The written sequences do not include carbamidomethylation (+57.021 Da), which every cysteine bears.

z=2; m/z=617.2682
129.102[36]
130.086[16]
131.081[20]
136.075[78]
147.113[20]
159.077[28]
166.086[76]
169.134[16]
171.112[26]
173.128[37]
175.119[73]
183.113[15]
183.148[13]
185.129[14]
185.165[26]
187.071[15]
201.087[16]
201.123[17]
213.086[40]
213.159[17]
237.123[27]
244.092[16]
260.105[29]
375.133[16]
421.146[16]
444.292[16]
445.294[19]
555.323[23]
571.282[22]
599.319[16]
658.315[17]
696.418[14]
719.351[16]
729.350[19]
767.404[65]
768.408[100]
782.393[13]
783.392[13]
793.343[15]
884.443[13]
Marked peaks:
- y1 +F, 166.086
- y2 +A, 237.123
- y6, 729.350
- b2 +MQ, 260.105
- int GGE, 244.092
- int MGGE, 375.133
- immonium Y, 136.075
Leading candidate: MQMGGEYLSAF
Confidence: 65%
Could also be: none found
Observed mass: 1232.522 Da

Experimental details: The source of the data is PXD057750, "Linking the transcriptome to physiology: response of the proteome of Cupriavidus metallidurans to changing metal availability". Species sampled: Cupriavidus metallidurans CH34. Sample details: medium: Tris-buffered mineral salt medium with sodium gluconate. Protease used: trypsin. These are HCD spectra acquired on Orbitrap Exploris 480.